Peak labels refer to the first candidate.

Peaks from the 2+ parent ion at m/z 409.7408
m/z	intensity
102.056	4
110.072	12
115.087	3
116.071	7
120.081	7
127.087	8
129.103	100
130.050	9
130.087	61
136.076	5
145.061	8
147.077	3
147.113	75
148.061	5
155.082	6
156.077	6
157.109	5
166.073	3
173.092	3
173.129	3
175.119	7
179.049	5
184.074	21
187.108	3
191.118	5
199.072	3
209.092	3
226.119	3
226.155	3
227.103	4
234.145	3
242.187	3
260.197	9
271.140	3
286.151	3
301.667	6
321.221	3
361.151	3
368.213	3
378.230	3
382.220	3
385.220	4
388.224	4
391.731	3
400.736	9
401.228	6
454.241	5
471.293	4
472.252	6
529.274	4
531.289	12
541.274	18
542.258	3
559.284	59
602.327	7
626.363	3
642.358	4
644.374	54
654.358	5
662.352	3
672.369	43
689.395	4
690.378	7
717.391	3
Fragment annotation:
* 102.056 = imm. E
* 129.103 = y1-H2O
* 130.087 = y1-NH3
* 147.113 = y1
* 187.108 = int(VS)
* 242.187 = y2-H2O
* 260.197 = y2
* 271.140 = b5-H2O++
* 286.151 = b2
* 385.220 = b3
* 400.736 = precursor-H2O++
* 401.228 = precursor-NH3++
* 454.241 = b4-H2O
* 472.252 = b4
* 531.289 = a5
* 541.274 = b5-H2O
* 542.258 = b5-NH3
* 559.284 = b5
* 644.374 = a6
* 654.358 = b6-H2O
* 672.369 = b6
Leading candidate: REVSSLK, 80% / another sequence or form, 20%
Measured neutral mass: 817.467 Da

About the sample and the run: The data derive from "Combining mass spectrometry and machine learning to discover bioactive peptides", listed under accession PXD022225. Species: Mus musculus. The peptides were measured without protease digestion. Peptides were fragmented with HCD.